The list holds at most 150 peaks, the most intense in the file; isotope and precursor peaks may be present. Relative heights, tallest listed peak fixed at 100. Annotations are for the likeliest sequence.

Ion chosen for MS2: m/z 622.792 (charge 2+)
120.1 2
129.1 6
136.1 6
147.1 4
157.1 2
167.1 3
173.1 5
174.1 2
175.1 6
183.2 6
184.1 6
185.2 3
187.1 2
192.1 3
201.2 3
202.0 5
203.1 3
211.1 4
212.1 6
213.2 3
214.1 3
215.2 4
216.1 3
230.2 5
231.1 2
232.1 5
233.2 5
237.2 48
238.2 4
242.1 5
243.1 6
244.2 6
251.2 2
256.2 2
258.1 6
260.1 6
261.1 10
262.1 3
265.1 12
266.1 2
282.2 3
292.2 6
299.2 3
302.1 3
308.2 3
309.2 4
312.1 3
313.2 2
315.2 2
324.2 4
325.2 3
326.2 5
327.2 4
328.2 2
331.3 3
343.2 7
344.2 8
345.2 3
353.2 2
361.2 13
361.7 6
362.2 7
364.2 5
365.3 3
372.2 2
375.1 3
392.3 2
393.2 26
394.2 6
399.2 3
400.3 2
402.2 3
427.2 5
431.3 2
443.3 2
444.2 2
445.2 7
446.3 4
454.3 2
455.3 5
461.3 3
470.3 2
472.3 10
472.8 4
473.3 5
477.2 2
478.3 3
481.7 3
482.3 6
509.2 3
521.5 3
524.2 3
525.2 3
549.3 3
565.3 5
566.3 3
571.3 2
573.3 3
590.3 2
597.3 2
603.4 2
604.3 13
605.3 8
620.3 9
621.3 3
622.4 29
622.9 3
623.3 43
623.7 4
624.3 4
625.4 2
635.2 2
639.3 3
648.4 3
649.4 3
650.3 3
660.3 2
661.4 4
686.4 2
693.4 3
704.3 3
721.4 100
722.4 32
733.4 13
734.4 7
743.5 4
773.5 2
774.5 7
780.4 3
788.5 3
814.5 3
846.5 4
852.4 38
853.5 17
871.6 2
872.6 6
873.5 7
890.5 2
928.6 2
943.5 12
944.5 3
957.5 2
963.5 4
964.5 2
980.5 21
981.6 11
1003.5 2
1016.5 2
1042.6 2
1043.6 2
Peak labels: 175.1 -> y1, 461.3 -> y4, 721.4 -> y6, 361.2 -> y6++, 852.4 -> y7, 980.5 -> y8, 265.1 -> b2, 393.2 -> b3, 524.2 -> b4, 604.3 -> b5-NH3, 237.2 -> a2, 136.1 -> immonium Y, 394.2 -> b3 M+1, 722.4 -> y6 M+1, 853.5 -> y7 M+1, 981.6 -> y8 M+1
Candidate peptides:
  TYQMPYTNAR, probability 99%
Modifications: none; Elemental formula: C54H81N15O17S; Calculated mass: 1243.5656 Da; Backbone bonds with an ion: 5 of 9; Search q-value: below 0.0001; Source protein: Delta-aminolevulinic acid dehydratase (Nmar_0509, A9A1Z2); Species: Nitrosopumilus maritimus; Observed mass: 1243.569 Da; Residues whose order the peaks leave open: T1-Y2, P5-Y6, T7-A9

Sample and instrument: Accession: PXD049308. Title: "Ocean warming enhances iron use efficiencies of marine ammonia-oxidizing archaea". organism=Nitrosopumilus maritimus SCM1. Experimental condition: strain: SCM1; material: whole cells; medium: trace metal clean medium with 1 mM ammonia. Enzymatic digestion was performed using trypsin. MS instrument: Orbitrap Fusion. Fragment masses are of low resolution, good to about 0.5 m/z.